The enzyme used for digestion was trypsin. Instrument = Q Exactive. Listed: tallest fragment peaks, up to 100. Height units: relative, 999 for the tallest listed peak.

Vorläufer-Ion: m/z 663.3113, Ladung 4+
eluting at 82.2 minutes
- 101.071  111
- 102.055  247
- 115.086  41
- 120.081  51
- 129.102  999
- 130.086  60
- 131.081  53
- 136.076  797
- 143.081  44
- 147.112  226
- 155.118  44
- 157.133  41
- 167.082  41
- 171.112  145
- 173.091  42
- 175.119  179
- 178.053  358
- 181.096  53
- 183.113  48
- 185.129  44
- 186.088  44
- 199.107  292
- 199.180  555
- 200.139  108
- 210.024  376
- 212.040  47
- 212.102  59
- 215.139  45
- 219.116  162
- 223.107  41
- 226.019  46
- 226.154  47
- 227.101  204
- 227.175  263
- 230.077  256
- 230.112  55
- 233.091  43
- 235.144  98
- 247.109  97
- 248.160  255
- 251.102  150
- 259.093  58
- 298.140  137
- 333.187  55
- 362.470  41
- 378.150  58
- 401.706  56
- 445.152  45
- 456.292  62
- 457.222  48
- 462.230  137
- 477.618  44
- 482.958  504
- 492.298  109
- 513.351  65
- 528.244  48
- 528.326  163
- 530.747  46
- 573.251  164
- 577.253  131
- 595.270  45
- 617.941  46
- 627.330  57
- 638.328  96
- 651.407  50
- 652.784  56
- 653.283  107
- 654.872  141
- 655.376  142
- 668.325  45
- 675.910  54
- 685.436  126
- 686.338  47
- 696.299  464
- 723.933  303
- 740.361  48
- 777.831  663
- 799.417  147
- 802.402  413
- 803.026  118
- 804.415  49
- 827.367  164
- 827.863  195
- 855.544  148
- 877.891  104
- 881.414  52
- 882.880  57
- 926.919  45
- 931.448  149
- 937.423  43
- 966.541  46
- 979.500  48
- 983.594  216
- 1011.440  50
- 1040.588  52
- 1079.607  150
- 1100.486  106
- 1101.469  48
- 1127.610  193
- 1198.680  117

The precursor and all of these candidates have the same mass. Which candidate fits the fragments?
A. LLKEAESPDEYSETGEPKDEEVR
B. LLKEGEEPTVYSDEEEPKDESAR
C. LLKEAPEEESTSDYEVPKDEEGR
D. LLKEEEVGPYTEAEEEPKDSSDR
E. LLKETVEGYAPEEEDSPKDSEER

Answer: B
In terms of matched b and y ions, the counts are 2 for A, 17 for B, 3 for C, 3 for D and 2 for E.

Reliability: 99%
Assignments:
mz,ion
136.076,Imm-Y
777.831,y13^2
199.180,a2
696.299,y12^2
802.402,y7
227.175,b2
102.055,Imm-E
827.863,y14^2 iso1
175.119,y1
827.367,y14^2
931.448,y8
799.417,b7
462.230,y4
577.253,y5
877.891,y15^2
652.784,y11^2
401.706,y7^2
333.187,y3
979.500,b9-H2O
457.222,y8-H2O^2
617.941,y16^3
530.747,y9^2
595.270,y10^2
223.107,y4-NH3^2